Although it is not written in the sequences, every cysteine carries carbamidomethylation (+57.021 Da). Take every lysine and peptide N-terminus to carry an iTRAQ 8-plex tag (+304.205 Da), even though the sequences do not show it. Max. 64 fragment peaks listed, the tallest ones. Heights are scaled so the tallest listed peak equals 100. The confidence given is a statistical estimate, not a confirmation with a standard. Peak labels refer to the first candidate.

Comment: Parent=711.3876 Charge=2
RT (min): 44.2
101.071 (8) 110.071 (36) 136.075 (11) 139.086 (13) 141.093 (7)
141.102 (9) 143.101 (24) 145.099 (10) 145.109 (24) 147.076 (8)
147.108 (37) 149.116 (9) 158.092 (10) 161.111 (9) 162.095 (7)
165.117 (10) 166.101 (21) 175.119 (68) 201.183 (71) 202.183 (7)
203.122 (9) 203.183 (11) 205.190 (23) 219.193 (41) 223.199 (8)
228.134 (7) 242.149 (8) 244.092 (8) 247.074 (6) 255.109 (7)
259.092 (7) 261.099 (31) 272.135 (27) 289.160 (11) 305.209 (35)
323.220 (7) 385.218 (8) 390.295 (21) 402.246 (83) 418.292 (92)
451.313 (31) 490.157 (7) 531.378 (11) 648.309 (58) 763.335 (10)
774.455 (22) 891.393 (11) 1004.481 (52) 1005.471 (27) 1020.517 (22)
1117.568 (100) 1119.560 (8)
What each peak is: {"immonium Q": 101.071, "y1-NH3": 158.092, "y1": 175.119, "internal-IN": 228.134, "internal-LQ": 242.149, "internal-QD": 244.092, "internal-DM": 247.074, "y2-NH3": 272.135, "y2": 289.160, "cleaved tag": 305.209, "y3-NH3": 385.218, "a1": 390.295, "y3": 402.246, "b1": 418.292, "internal-QDMD": 490.157, "b2": 531.378, "y5": 648.309, "y6": 763.335, "b4": 774.455, "y7": 891.393, "y8": 1004.481, "b6": 1020.517}
Candidates, best first:
1. LLQDMDINR - very strong, 99%
Modifications: only the fixed ones; Elemental formula: C53[13C]7H104N17[15N]O19S; Precursor error: -3.1 ppm; Intensity explained: 49%; Bond coverage: 7 of 8; Neutral mass: 1420.761 Da; Residues whose order the peaks leave open: M5-D6

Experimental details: Peptides were produced with trypsin as the protease. The mass spectrometer used for acquisition was Q Exactive.